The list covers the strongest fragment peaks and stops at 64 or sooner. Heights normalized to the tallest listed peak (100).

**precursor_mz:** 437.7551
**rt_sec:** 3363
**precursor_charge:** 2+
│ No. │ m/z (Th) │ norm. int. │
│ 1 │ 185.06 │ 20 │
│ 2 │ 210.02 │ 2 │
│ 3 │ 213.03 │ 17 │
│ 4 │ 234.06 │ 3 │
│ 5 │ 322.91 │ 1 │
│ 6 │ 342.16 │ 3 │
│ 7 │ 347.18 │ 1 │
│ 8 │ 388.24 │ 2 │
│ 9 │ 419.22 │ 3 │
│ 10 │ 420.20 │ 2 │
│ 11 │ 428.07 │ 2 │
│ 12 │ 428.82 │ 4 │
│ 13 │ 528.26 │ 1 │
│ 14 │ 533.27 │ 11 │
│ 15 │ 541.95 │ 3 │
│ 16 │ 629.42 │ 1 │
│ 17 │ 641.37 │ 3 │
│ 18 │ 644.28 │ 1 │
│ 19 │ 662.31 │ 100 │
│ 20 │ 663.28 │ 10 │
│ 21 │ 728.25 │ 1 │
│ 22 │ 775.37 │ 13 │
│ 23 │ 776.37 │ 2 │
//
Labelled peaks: [(234.06, "y2"), (347.18, "y3"), (533.27, "y4"), (662.31, "y5"), (775.37, "y6"), (213.03, "b2"), (342.16, "b3"), (528.26, "b4"), (641.37, "b5"), (644.28, "y5-H2O"), (185.06, "a2"), (428.82, "precursor-H2O++"), (663.28, "y5 iso1"), (776.37, "y6 iso1")]
Candidate sequences:
#1 VLEWLSK (0.99)
Molecular formula: C42H67N9O11; Theoretical neutral mass: 873.4960 Da; Share of listed intensity explained: 92%; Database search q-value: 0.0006; Precursor neutral mass: 873.496 Da; Stretches of unproven order: S6-K7

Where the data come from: For digestion, trypsin was used. Spectra were acquired by CID fragmentation; the instrument was LTQ Orbitrap Velos. Fragment m/z values are accurate only to about 0.5.